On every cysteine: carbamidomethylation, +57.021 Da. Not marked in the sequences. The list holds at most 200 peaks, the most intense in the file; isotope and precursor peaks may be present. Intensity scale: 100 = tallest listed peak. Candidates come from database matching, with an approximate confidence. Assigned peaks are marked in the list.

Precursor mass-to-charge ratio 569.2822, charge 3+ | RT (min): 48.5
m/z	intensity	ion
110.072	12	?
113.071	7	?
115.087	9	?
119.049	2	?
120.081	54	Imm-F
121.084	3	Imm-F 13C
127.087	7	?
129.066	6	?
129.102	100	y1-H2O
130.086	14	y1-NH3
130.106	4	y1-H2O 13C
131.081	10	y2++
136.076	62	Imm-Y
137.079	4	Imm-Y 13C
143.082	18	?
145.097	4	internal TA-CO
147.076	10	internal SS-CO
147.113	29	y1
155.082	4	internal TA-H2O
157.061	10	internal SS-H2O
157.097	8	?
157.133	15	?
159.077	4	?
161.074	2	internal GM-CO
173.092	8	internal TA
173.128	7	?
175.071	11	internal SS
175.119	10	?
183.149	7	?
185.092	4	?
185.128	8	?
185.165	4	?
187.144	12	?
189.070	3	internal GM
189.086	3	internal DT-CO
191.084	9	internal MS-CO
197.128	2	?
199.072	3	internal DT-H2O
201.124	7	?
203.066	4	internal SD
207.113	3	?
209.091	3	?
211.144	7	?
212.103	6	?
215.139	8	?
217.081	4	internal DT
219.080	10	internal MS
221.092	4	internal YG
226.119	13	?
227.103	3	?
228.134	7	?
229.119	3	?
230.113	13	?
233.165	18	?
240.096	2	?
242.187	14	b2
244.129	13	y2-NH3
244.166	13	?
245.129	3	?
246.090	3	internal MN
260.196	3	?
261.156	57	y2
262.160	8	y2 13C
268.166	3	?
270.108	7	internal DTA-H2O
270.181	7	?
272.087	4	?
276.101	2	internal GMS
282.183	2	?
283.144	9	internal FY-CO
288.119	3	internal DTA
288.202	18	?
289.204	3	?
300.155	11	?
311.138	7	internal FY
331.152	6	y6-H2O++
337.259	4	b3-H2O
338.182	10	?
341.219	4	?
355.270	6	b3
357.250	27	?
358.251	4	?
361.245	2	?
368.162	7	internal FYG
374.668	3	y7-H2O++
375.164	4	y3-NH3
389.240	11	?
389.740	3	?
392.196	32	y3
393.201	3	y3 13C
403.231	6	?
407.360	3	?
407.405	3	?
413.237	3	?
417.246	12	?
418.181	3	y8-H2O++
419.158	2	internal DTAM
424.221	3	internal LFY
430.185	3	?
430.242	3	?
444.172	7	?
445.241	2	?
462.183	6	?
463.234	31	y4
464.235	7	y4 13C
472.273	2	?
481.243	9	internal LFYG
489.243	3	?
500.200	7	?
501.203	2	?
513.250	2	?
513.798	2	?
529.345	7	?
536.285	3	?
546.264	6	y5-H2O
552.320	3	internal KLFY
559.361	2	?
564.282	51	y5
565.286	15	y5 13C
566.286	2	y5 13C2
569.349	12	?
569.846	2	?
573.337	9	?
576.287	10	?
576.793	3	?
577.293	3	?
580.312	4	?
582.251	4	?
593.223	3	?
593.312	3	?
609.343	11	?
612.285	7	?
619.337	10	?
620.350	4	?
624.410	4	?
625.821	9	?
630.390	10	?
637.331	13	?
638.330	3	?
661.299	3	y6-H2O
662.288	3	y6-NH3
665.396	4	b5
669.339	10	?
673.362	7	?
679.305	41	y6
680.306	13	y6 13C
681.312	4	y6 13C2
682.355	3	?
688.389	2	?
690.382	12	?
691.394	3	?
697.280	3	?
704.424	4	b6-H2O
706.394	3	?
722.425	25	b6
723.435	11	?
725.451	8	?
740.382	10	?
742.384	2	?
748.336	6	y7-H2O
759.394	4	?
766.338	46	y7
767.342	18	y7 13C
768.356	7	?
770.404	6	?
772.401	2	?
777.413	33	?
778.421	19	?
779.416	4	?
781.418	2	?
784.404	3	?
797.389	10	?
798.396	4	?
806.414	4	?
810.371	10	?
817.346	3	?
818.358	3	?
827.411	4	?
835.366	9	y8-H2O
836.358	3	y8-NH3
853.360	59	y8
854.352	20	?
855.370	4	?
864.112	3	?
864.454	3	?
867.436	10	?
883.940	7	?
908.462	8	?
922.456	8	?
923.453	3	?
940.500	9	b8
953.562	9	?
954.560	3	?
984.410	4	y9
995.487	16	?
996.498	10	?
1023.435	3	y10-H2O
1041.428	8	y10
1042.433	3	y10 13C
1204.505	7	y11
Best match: LKLFYGMSSDTAMNK
Reliability: very high
Molecular formula: C75H120N18O23S2
Matched intensity: 53%
Cleavages seen: 13 of 14
Protein: GMP reductase 1 (GMPR, P36959)
Position in protein: 263-277
Organism: Homo sapiens
Order not shown by the fragments: L1-K2

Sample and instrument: The sample material stems from Homo sapiens. Digest: trypsin. The fragments were produced by HCD.